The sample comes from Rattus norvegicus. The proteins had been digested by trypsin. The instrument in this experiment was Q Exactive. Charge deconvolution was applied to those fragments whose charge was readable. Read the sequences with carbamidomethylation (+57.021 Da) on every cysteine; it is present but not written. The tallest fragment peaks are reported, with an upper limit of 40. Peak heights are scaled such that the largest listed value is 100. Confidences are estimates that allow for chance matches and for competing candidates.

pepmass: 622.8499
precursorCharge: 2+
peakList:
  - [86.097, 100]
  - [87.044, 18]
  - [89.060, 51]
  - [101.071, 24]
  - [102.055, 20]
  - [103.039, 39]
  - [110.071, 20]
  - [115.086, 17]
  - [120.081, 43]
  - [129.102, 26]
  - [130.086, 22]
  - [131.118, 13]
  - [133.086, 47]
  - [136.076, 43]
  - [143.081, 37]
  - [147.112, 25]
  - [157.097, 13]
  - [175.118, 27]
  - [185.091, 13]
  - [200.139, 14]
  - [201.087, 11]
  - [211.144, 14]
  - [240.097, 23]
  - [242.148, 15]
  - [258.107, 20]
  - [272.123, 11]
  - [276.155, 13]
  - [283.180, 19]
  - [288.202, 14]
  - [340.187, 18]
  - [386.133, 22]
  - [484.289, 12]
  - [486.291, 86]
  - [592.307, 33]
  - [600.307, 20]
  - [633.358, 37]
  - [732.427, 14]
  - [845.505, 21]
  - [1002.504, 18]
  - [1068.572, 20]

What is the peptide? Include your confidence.
AAEQLVFPLEK
ID confidence: 0.99

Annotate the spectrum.
* 86.097 = Imm-L/I
* 101.071 = Imm-Q
* 102.055 = Imm-E
* 115.086 = a2
* 120.081 = Imm-F
* 129.102 = y1-H2O
* 130.086 = y1-NH3
* 143.081 = b2
* 147.112 = y1
* 201.087 = internal AE
* 211.144 = internal PL
* 240.097 = internal EQ-H2O
* 242.148 = internal QL
* 258.107 = internal EQ
* 272.123 = b3
* 276.155 = y2
* 340.187 = internal PLE
* 486.291 = y4
* 633.358 = y5
* 732.427 = y6
* 845.505 = y7

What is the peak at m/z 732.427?
m/z 732.427 is due to y6, that is, the last 6 residues (VFPLEK), charge 1+.

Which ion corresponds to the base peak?
The ion Imm-L/I accounts for m/z 86.097: the immonium ion of leucine or isoleucine.

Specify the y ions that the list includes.
y1, y2, y4, y5, y6 and y7.